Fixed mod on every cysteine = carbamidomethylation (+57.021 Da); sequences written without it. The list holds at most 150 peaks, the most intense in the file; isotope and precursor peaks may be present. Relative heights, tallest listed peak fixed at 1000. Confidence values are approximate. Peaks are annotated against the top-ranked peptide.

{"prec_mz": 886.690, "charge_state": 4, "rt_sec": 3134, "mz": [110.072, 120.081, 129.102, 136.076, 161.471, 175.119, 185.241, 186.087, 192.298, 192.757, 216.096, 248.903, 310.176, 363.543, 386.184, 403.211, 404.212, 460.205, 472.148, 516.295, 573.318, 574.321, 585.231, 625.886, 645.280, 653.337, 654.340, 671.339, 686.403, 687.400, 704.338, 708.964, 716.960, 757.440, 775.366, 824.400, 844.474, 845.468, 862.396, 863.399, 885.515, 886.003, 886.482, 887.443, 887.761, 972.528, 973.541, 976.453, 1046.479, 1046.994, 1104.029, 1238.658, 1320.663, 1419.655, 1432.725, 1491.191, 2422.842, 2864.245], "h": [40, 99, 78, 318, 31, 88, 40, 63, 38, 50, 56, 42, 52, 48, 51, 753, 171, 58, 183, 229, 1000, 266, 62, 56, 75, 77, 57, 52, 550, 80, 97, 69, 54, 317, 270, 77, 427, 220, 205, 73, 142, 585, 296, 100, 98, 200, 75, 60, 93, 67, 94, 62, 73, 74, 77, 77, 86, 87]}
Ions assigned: imm. F 120.081, imm. Y 136.076, y1 175.119, int(GQ) 186.087, int(SQ) 216.096, y3-NH3 386.184, y3 403.211, y3 M+1 404.212, b4 460.205, y4 516.295, y5 573.318, y5 M+1 574.321, y6 686.403, y6 M+1 687.400, y7 757.440, b7 775.366, y8 844.474, b8 862.396, b8 M+1 863.399, y9 972.528, b19^2 976.453, b10 1046.479, y12 1320.663, b14 1419.655
Call: SEKDMLASPSTSGQLSQFGASLYGQQSALGLPMR at M+1 (confidence 90%)
Monoisotopic mass: 3541.7181 Da
Share of listed intensity explained: 63%
Observed mass: 3542.731 Da (M+1 peak)
Residues the ladder does not order: S1-D4, M5-A7, P9-S10, T11-Q14, L15-G19, A20-L22, Y23-Q25, P32-M33

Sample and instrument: The sample is from Homo sapiens. Proteins were cut into peptides with trypsin. Fragmentation = HCD.